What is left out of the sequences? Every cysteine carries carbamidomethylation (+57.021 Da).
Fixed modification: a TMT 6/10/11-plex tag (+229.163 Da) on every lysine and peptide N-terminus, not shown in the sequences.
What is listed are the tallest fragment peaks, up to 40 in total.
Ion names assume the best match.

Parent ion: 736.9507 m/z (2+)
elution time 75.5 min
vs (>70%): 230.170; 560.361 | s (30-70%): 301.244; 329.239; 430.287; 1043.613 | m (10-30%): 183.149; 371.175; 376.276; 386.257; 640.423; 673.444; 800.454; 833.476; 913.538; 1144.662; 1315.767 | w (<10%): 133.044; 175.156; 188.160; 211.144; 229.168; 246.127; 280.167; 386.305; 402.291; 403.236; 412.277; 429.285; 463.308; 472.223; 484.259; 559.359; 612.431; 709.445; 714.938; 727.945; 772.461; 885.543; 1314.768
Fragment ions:
  376.28 y1
  463.31 y2
  560.36 y3
  673.44 y4
  833.48 y5
  1043.61 y7
  1144.66 y8
  329.24 b1
  430.29 b2
  640.42 b4
  800.45 b5
  913.54 b6
  412.28 b2-H2O
  301.24 a1
  402.29 a2
  612.43 a4
  772.46 a5
  885.54 a6
  727.95 precursor-H2O++
  183.15 internal-PI-CO
  211.14 internal-PI
  371.18 internal-PIC
  472.22 internal-TPIC
  484.26 internal-PICL
  133.04 immonium C(cam)
  230.17 whole tag
Candidate sequences:
- VTPICLPSK (confidence 0.99)
Modified residues: only the fixed ones; Chemical formula: C61[13C]8H119N13[15N]2O17S; Monoisotopic mass: 1471.8838 Da; Bond coverage: 7 of 8

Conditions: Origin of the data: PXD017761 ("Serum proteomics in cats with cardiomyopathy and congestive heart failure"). The sample analysed here came from Felis catus. Sample details: material: serum. Digestion protease: trypsin. Acquisition was done on Q Exactive.